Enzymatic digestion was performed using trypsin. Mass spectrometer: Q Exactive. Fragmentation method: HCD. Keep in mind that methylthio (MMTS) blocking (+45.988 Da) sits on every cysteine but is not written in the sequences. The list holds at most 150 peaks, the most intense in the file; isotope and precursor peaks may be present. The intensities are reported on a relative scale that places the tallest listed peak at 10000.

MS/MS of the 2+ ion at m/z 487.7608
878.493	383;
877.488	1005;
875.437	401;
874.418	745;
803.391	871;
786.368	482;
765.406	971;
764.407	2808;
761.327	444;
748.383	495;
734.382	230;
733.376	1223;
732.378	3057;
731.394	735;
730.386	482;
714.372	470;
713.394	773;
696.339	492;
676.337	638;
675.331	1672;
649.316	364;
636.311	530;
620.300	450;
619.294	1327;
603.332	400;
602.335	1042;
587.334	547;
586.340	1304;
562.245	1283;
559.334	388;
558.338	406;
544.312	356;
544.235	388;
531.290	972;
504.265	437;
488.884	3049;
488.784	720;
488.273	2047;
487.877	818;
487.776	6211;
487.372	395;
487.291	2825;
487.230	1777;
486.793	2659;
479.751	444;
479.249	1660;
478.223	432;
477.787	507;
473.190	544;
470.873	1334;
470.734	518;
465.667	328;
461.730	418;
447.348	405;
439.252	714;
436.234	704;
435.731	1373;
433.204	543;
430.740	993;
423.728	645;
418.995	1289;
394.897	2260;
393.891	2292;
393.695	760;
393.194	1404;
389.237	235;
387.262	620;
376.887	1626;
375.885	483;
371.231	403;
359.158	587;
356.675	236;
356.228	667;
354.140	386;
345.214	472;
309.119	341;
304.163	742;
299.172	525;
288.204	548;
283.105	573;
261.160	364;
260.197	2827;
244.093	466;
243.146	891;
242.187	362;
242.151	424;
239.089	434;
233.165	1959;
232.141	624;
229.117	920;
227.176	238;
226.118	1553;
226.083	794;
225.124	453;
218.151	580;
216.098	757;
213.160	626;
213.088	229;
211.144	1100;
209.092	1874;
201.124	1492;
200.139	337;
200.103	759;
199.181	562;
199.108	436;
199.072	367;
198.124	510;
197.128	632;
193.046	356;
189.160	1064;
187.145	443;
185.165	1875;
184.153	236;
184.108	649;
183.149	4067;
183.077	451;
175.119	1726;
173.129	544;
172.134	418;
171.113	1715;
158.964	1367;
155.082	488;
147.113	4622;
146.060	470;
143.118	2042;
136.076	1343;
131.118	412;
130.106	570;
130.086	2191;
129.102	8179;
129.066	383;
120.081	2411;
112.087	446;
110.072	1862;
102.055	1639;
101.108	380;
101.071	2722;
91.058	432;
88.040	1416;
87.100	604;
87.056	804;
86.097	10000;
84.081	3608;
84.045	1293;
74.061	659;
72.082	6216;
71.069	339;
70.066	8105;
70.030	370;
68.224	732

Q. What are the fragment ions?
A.
147.113 → y_1
260.197 → y_2
389.237 → y_3
504.265 → y_4
619.294 → y_5
732.378 → y_6
430.740 → y_7^2
243.146 → b_2
356.228 → b_3
129.102 → y_1-H2O
130.086 → y_1-NH3
242.187 → y_2-H2O
371.231 → y_3-H2O
714.372 → y_6-H2O
226.118 → b_2-NH3
87.056 → a_1
479.249 → precursor-NH3^2
473.190 → IDDE internal
84.045 → imm. E-H2O
84.081 → imm. K-NH3
86.097 → imm. L/I
88.040 → imm. D
101.108 → imm. K
102.055 → imm. E
87.100 → imm. L/I+i
130.106 → y_1-H2O+i
479.751 → precursor-NH3^2+i
620.300 → y_5+i
733.376 → y_6+i
734.382 → y_6+2i

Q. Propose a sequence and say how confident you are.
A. NKIDDELK
Confidence in the match: 99%

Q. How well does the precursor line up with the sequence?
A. The deviation from the calculated m/z of 487.7613 is -1.0 ppm.

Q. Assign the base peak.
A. m/z 86.097 is identified as imm. L/I, representing the immonium ion of leucine or isoleucine.

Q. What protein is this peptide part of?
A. Cytoplasmic dynein 2 heavy chain 1 (DYNC2H1, Q8NCM8), residues 2972 to 2979.